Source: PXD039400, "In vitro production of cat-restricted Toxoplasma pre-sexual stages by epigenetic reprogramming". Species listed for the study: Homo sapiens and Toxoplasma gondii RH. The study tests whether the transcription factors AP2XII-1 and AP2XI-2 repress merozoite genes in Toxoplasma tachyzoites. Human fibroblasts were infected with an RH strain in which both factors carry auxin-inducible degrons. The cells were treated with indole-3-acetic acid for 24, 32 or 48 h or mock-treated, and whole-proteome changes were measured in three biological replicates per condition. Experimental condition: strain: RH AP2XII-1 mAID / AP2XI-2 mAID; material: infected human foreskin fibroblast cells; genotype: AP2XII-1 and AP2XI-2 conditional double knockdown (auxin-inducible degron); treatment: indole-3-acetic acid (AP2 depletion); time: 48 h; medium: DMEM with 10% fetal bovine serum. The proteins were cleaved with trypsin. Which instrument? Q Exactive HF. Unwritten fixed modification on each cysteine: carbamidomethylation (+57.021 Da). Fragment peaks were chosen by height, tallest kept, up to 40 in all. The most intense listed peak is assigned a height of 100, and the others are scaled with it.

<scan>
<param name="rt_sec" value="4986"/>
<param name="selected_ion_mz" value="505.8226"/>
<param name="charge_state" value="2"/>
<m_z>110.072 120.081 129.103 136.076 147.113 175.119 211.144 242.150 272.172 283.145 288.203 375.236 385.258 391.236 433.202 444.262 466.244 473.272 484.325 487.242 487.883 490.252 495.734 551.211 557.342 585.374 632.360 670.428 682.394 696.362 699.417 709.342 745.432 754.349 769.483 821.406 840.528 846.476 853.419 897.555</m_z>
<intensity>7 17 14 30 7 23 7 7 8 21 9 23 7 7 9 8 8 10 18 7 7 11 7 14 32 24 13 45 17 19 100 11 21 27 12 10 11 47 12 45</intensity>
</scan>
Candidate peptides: {"IGAVLLAPTR": "99%"}
Calculated mass: 1009.6284 Da
Mass error: +2.2 ppm
Explained intensity: 23%
Backbone bonds with an ion: 7 of 9
From protein: ATP-dependent RNA helicase (BN1205_043730, B9QF64)
Organism: Toxoplasma gondii
Measured neutral mass: 1009.631 Da
Residues the ladder does not order: A7-T9
Peak assignments: 897.555 (y9); 670.428 (y6); 557.342 (y5); 175.119 (y1); 840.528 (y8); 444.262 (y4); 242.150 (b3)